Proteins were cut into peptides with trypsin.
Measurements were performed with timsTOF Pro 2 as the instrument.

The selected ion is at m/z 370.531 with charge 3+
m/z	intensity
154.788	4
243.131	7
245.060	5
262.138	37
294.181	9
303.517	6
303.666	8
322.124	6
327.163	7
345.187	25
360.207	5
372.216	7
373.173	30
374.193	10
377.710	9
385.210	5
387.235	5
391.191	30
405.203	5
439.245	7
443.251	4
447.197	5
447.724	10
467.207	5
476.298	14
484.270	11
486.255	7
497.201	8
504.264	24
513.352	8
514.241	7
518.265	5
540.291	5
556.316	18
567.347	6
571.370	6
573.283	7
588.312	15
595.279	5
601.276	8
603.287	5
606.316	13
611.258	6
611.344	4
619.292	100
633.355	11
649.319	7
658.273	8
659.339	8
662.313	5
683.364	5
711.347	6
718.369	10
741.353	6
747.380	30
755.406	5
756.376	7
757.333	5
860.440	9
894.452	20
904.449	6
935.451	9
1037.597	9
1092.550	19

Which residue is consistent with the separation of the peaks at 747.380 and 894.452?
The two peaks differ by 147.072; this matches phenylalanine (F), residue mass 147.068.

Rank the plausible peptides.
- SKFKDLEDK, near certain, 99%

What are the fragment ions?
243.13 -> int(LE), 262.14 -> y2, 303.67 -> b5 2+, 345.19 -> b3-H2O, 360.21 -> b6 2+, 373.17 -> y3-H2O, 374.19 -> y6 2+, 447.72 -> y7 2+, 486.26 -> y4-H2O, 504.26 -> y4, 588.31 -> b5-H2O, 601.28 -> y5-H2O, 606.32 -> b5, 619.29 -> y5, 747.38 -> y6, 894.45 -> y7

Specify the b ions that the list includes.
b5 and b6.

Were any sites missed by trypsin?
The number of missed sites is 2: after K2 and K4.

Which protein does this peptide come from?
Ubiquitin carboxyl-terminal hydrolase 14 (USP14, P54578), residues 372 to 380.

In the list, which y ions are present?
y2, y4, y5, y6 and y7.